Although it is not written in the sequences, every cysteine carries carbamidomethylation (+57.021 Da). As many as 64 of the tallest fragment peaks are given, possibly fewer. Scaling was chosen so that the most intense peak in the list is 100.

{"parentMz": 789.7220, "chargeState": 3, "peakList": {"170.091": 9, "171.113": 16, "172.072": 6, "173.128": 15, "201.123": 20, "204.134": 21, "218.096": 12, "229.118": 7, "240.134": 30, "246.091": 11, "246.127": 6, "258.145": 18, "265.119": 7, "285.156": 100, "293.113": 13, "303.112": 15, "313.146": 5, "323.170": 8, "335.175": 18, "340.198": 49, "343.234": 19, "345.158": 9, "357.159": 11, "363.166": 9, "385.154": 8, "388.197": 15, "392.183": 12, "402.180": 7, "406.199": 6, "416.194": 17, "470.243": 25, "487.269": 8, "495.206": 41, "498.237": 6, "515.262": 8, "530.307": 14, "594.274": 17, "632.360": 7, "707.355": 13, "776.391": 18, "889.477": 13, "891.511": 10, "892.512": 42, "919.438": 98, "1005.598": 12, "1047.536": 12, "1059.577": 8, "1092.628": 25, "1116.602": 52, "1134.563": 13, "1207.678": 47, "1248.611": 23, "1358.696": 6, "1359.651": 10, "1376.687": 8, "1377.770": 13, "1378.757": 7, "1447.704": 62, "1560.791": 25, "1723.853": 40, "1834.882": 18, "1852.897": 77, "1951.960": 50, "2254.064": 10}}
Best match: LGNMVEYLAQNSKPDIVCMGK
Assignment confidence: confident, 99%
Lower-ranked matches: none found
Mods: only the fixed ones
Chemical formula: C101H167N27O32S3
Intensity explained: 62%
Backbone bonds with an ion: 17 of 20
Protein match: Adenosylmethionine-8-amino-7-oxononanoate aminotransferase (bioA, A0A060HGF1)
Protein positions: 270-290
Precursor neutral mass: 2366.144 Da
Peak identities: b2 171.113, int. GN 172.072, int. VE-CO 201.123, y2 204.134, int. NM-CO 218.096, int. VE 229.118, int. NM 246.091, int. EY-CO 265.119, b3 285.156, int. EY 293.113, int. GNM 303.112, y3 335.175, int. NMV 345.158, int. VEY 392.183, int. GNMV 402.180, int. EYL 406.199, b4 416.194, a5 487.269, y4 495.206, b5-NH3 498.237, b5 515.262, y5 594.274, y6 707.355, y8 919.438, y9 1047.536, y10 1134.563, y11 1248.611, y12-NH3 1359.651, y13 1447.704, y14 1560.791, y15 1723.853, y16-H2O 1834.882, y16 1852.897, y17 1951.960, y20 2254.064

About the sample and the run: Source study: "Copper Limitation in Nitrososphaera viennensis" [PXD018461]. The sample was taken from Nitrososphaera viennensis EN76. Sample details: strain: EN76; material: cells; treatment: copper limitation (TETA chelator); time: 13 days; extract: TRIzol protein extract. Enzyme: trypsin. Instrument for these spectra: Q Exactive Plus. Fragment m/z values are singly charged equivalents where a charge could be assigned, and as recorded otherwise.